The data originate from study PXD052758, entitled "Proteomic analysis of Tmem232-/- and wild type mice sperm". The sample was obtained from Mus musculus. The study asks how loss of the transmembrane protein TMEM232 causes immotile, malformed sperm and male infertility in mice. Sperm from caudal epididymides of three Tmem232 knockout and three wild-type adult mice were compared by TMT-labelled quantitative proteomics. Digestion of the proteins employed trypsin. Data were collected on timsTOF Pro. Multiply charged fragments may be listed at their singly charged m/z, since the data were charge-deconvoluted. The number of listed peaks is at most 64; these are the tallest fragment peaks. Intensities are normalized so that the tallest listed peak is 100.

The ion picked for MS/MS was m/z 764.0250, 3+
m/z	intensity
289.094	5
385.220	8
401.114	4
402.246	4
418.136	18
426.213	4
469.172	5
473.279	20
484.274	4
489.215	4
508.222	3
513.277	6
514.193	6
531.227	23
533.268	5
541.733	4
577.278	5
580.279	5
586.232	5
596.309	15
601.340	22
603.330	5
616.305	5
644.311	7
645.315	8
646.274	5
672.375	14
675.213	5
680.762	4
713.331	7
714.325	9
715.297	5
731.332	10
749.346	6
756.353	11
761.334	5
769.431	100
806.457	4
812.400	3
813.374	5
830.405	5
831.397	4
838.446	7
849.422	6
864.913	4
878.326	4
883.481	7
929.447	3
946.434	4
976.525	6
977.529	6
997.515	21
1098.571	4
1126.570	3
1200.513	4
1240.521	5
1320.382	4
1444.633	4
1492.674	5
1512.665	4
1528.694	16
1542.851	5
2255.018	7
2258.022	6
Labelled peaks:
402.246: y3 +NLR
473.279: y4 +A
601.340: y5 +Q
672.375: y6 +A
769.431: y7 +P
385.220: y7++
883.481: y8 +N
997.515: y9 +N
1098.571: y10 +T
289.094: b2 +C(+57.02)Q
418.136: b3 +E
531.227: b4 +I
644.311: b5 +L
731.332: b6 +S
830.405: b7 +V
401.114: b3-NH3
514.193: b4-NH3
713.331: b6-H2O
714.325: b6-NH3
812.400: b7-H2O
813.374: b7-NH3
484.274: QEIL internal
Possible identities:
1. C(+57.02)QEILSVDC(+57.02)STNNPAQANLR	firm, 99%
Mods: carbamidomethylation on C1 and carbamidomethylation on C9; Chemical formula: C91H152N30O35S2; Monoisotopic mass: 2289.0478 Da; Precursor error: +2.4 ppm; Bond coverage: 14 of 19; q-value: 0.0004; Protein: Clusterin (Clu, Q06890); Residues: 304-323; Measured neutral mass: 2289.053 Da